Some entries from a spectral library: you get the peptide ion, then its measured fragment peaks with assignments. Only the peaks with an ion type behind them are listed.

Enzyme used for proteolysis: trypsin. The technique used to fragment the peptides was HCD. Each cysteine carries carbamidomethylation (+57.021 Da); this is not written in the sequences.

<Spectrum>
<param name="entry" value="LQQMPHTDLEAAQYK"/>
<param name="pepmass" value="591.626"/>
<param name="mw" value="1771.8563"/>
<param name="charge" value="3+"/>
<moz>147.112 225.123 242.149 310.176 509.272 579.286 580.315 588.289 627.808 636.815 709.352 757.362 757.844 821.881 822.435 937.461 1038.500 1272.620</moz>
<relInt>55 31 35 100 28 30 52 32 25 88 27 60 23 26 35 30 75 61</relInt>
<assignment>"y1" "b2-NH3" "b2" "y2" "y4" "y10-H2O++" "y5" "y10++" "y11-H2O++" "y11++" "y6" "y13-H2O++" "y13-NH3++" "y14-NH3++" "y7" "y8" "y9" "y11"</assignment>
</Spectrum>
Chance of being right: 0.99

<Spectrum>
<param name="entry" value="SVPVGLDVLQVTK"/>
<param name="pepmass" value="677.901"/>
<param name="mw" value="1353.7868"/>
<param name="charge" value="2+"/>
<moz>147.112 159.113 169.134 187.107 197.128 201.123 242.149 248.160 254.150 284.161 347.229 367.236 385.208 458.262 475.288 482.264 584.851 588.374 687.443 802.470 915.553 972.573 1071.640 1168.700</moz>
<relInt>9 33 79 8 36 4 4 13 23 7 8 8 8 4 12 11 50 12 16 25 7 100 25 16</relInt>
<assignment>"y1" "a2" "int VP-CO" "b2" "int VP" "int VT" "int LQ" "y2" "int PVG" "b3" "y3" "int PVGL" "int VGLD" "y4-NH3" "y4" "int PVGLD" "y11++" "y5" "y6" "y7" "y8" "y9" "y10" "y11"</assignment>
</Spectrum>
Chance of being right: 0.99

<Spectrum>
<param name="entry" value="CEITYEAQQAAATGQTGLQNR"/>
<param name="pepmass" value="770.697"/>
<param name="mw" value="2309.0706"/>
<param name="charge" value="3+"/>
<moz>175.120 197.127 200.103 215.139 257.125 262.085 290.080 328.164 403.163 587.330 667.275 688.376 796.318 816.439 867.351 873.455 974.503 1027.531 1028.522 1045.539 1116.578 1187.623</moz>
<relInt>19 8 31 24 9 20 57 8 14 35 8 46 35 23 9 100 67 10 14 48 52 28</relInt>
<assignment>"y1" "int IT-H2O" "int AQ" "int IT" "int QQ" "a2" "b2" "int AQQ" "b3" "y5" "b5" "y6" "b6" "y7" "b7" "y8" "y9" "y10-H2O" "y10-NH3" "y10" "y11" "y12"</assignment>
</Spectrum>
Chance of being right: 0.99